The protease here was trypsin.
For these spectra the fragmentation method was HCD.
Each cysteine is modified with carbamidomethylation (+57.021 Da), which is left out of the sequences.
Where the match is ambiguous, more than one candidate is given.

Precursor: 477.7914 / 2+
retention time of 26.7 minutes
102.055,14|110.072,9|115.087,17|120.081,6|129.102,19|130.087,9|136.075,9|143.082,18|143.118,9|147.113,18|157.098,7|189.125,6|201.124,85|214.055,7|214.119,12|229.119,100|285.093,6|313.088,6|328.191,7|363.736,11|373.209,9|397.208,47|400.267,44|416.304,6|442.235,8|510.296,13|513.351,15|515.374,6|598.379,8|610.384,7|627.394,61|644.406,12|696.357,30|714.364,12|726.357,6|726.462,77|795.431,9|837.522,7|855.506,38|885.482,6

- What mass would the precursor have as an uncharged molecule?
  M = (m/z − 1.00728) × 2 = 953.568 Da.

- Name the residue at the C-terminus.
  Lysine, K.

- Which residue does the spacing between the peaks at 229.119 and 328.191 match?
  The observed gap, 99.072, agrees with the residue mass of valine (V), 99.068.

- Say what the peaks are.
  b2: 229.119
a2: 201.124
y6: 726.462
y5: 627.394
y3: 400.267
y7: 855.506
y1-H2O: 129.102
y1: 147.113
y4: 513.351
immonium E: 102.055
internal VN: 214.119
y6 2+: 363.736
y1-NH3: 130.087
b3: 328.191

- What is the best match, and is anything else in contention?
  VEVNIPRK
Match confidence: 0.99

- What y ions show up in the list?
  y1, y3, y4, y5, y6 and y7.